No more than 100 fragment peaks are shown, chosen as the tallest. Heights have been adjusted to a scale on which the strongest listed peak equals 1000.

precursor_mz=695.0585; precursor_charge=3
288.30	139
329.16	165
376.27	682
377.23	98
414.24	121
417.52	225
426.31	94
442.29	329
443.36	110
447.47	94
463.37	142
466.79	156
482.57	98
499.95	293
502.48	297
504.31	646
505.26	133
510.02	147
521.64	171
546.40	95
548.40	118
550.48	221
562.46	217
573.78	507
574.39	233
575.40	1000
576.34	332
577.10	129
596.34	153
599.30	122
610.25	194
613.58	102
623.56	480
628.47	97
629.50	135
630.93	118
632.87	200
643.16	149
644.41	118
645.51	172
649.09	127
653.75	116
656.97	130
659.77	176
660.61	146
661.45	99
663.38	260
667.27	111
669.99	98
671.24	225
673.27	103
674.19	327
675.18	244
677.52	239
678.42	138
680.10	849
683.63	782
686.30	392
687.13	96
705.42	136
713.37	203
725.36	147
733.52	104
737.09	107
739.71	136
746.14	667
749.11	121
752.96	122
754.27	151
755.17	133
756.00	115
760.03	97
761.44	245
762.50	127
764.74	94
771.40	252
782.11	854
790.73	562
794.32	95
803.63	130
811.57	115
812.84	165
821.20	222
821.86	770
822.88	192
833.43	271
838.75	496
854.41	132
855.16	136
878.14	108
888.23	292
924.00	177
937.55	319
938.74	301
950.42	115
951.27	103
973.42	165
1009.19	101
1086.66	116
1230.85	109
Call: LSQIPDALVGAEQSVAQK(tmt), very high
Chemical formula: C88[13C]4H156N23[15N]O30 | Calculated monoisotopic mass: 2082.1524 Da | Error: +0.6 ppm | Bond coverage: 10 of 17 | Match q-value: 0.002 | Species: Paratrimastix pyriformis | Order not shown by the fragments: L1-Q3, P5-A7, G10-Q13
Fragment assignments: 376.27 is y1+, 504.31 is y2+, 575.40 is y3+, 761.44 is y5+, 573.78 is y9++, 623.56 is y10++, 680.10 is y11++, 821.86 is y14++, 878.14 is y15++, 329.16 is b3+, 442.29 is b4+, 725.36 is b7+, 937.55 is b9+, 705.42 is b14++, 790.73 is b16++, 854.41 is b17++, 746.14 is b15-H2O++, 377.23 is y1+ M+1, 443.36 is b4+ M+1, 505.26 is y2+ M+1, 576.34 is y3+ M+1, 762.50 is y5+ M+1

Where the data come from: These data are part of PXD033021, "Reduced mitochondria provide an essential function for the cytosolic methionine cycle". Organism of origin: Paratrimastix pyriformis. Conditions of this sample: material: cells; tmt channels: differential centrifugation subcellular fractions (LOPIT). Protease: trypsin. How were the spectra acquired? On Orbitrap Fusion, using CID. Fragment masses are of low resolution, good to about 0.5 m/z.